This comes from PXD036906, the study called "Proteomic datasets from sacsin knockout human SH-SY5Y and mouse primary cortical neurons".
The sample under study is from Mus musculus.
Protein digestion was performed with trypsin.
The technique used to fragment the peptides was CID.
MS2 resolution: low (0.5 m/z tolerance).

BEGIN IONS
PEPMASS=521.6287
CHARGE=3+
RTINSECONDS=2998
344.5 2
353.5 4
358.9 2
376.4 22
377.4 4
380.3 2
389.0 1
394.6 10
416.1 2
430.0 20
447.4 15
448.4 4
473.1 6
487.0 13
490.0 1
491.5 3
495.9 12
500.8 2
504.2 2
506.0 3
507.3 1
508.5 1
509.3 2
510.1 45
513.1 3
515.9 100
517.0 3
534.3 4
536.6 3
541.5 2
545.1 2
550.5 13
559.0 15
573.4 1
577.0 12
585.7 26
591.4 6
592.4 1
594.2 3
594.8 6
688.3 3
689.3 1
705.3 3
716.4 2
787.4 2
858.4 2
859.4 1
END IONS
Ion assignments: 376.4 (y1) | 447.4 (y2) | 534.3 (y3) | 591.4 (y4) | 705.3 (y5) | 491.5 (b2) | 787.4 (b5) | 394.6 (b5++) | 858.4 (b6) | 430.0 (b6++) | 487.0 (b7++) | 559.0 (b9++) | 377.4 (y1 M+1) | 448.4 (y2 M+1) | 592.4 (y4 M+1) | 859.4 (b6 M+1)
Proposed peptides:
1. [TMT6plex]-NFPQAANGSAK[TMT6plex] - 99%
PTMs: a TMT 6/10/11-plex tag on the N-terminus and a TMT 6/10/11-plex tag on K11
Elemental formula: C63[13C]8H113N17[15N]2O20
Error: +1.6 ppm
Matched intensity: 32%
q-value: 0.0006
From protein: Acyl-protein thioesterase 2 (Lypla2, Q9WTL7)
Protein positions: 154-164
Protein's organism: Mus musculus
Stretches of unproven order: N1-F2, P3-A5